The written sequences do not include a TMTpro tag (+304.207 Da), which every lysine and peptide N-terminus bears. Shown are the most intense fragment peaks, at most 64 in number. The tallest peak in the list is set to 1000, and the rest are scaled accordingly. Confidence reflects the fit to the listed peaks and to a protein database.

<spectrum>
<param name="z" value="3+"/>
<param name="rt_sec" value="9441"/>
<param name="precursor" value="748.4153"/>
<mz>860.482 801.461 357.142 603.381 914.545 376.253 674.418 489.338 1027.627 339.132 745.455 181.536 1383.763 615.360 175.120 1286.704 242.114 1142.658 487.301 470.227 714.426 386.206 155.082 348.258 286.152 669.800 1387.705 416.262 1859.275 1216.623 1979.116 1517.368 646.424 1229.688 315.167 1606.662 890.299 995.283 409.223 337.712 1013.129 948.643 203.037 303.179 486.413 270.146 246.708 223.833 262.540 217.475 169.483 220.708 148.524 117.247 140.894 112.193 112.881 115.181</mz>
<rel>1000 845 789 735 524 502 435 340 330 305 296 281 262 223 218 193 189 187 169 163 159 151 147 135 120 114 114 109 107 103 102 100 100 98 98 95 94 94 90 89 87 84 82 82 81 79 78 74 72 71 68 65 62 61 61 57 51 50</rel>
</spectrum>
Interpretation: ALNAADPGSDLLSVQALQR, probability 99%
Elemental formula: C90[13C]7H164N26[15N]2O32
Theoretical neutral mass: 2242.2242 Da
Precursor error: -0.1 ppm
Cleavages seen: 18 of 18
Stretches of unproven order: none
Labelled peaks:
  175.12 y1
  303.18 y2
  416.26 y3
  487.30 y4
  615.36 y5
  714.43 y6
  801.46 y7
  914.55 y8
  1027.63 y9
  1142.66 y10
  1229.69 y11
  1286.70 y12
  1383.76 y13
  376.25 b1
  489.34 b2
  603.38 b3
  674.42 b4
  745.46 b5
  860.48 b6
  1216.62 b10
  286.15 y2-NH3
  348.26 a1
  646.42 a4
  155.08 int. PG
  242.11 int. PGS
  315.17 int. SVQ
  357.14 int. DPGS
  386.21 int. SVQA
  470.23 int. PGSDL

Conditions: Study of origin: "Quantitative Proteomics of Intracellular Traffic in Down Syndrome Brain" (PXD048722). Taxonomy: Mus musculus. Sample details: strain: Ts65Dn x B6C3F1 offspring; material: cerebral cortex synaptic fraction; extract: Triton-insoluble synaptic fraction. The protease here was trypsin. MS/MS acquired on Orbitrap Fusion.